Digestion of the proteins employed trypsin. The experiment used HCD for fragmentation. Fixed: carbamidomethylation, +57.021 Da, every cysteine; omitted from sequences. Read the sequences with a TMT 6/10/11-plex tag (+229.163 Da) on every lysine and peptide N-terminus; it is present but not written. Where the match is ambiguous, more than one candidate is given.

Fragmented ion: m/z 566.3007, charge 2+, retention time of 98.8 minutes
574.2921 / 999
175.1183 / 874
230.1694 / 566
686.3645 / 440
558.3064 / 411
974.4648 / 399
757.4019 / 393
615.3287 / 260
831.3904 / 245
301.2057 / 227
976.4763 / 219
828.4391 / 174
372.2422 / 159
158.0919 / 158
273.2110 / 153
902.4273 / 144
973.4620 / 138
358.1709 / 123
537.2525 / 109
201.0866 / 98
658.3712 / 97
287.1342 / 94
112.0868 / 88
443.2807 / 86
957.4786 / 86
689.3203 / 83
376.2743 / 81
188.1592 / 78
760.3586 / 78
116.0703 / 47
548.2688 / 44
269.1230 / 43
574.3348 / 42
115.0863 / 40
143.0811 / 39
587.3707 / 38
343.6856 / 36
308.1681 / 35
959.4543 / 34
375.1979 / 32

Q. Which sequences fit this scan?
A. AAADGAAAER [0.99]

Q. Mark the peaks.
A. 112.09 = immonium R-17, 115.09 = internal AA-28, 143.08 = internal AA, 158.09 = y1-17, 175.12 = y1, 201.09 = internal AE, 230.17 = intact tag, 273.21 = a1, 287.13 = y2-17, 301.21 = b1, 358.17 = y3-17, 372.24 = b2, 375.20 = y3, 443.28 = b3, 558.31 = b4, 574.29 = y6, 615.33 = b5, 658.37 = a6, 686.36 = b6, 689.32 = y7, 757.40 = b7, 760.36 = y8, 828.44 = b8, 831.39 = y9, 957.48 = b9

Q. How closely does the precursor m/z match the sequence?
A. The computed m/z is 566.3014; the error is therefore -1.3 ppm.

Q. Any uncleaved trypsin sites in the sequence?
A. No site was missed.